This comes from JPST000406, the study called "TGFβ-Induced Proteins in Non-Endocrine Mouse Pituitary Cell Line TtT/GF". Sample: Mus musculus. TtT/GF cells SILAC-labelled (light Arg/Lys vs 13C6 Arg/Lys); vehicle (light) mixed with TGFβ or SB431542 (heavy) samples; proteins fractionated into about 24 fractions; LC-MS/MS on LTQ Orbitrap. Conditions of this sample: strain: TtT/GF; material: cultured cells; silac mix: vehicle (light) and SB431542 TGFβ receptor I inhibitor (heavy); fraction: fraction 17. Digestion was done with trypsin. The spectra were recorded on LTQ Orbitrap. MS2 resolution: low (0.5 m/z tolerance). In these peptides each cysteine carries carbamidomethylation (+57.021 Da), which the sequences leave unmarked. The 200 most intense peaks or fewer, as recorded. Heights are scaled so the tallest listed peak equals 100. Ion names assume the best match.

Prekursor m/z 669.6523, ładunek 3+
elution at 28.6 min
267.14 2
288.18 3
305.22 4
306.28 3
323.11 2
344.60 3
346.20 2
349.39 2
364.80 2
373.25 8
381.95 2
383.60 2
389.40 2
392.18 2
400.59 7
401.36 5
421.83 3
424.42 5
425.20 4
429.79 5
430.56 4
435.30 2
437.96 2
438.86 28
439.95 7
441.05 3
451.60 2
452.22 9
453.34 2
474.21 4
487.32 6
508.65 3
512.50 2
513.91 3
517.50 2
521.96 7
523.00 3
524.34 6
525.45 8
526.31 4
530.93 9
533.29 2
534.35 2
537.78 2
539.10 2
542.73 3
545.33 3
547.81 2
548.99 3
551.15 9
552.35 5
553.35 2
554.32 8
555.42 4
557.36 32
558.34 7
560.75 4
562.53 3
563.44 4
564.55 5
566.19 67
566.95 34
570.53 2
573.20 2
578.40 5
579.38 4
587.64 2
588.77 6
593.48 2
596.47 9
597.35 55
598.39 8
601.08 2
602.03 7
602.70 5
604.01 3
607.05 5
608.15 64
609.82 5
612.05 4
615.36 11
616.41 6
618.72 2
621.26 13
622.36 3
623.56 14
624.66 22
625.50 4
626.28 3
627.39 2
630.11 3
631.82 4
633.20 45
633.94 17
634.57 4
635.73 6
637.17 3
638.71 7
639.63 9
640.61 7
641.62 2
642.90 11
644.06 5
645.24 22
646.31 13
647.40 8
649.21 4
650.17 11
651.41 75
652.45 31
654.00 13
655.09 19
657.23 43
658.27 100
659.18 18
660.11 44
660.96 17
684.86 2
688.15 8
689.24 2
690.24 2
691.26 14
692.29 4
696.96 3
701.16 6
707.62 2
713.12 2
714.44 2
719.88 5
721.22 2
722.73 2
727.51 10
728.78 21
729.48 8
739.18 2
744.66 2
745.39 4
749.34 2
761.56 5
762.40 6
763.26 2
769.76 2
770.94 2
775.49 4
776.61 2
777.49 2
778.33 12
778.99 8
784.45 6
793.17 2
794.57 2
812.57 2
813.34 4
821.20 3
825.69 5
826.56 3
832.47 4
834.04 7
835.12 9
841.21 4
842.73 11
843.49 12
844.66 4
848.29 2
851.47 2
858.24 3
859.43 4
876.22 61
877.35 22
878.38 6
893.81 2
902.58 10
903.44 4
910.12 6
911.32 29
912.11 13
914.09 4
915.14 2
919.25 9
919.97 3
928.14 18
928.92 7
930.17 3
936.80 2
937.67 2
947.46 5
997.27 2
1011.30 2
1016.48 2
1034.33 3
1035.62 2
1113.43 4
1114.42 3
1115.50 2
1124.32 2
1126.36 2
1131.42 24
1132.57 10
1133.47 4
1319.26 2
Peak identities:
651.41: y12-H2O^2+
566.19: y10^2+ or b11^2+
608.15: y16^3+
876.22: b8
660.11: y12^2+
911.32: y16^2+
438.86: b8^2+ or y7^2+
1131.42: y10 or b11
877.35: b8 isotope
728.78: y13^2+
928.14: b17^2+
691.26: y5
778.33: y14^2+
842.73: y15^2+
727.51: b14^2+
452.22: b4
551.15: b5
835.12: b16^2+
530.93: b10^2+
919.25: b17-NH3^2+ or b17-H2O^2+
373.25: b7^2+
688.15: b6
692.29: y5 isotope
1034.33: y9
689.24: b6 isotope
453.34: b4 isotope
Best candidate: GQHEVHGMPSANAHNTWK[+6.0201]
Reliability: secure, 99%
PTMs: a heavy SILAC label on K18; Molecular formula: C79[13C]6H125N29O26S; Theoretical neutral mass: 2005.9273 Da; Mass error: +3.9 ppm; Intensity explained: 34%; Cleavages seen: 13 of 17; Protein match: Stromal cell-derived factor 2-like protein 1 (Sdf2l1, Q9ESP1); Position in protein: 184-201; Precursor neutral mass: 2005.935 Da; Stretches of unproven order: G1-Q2, A11-A13, N15-T16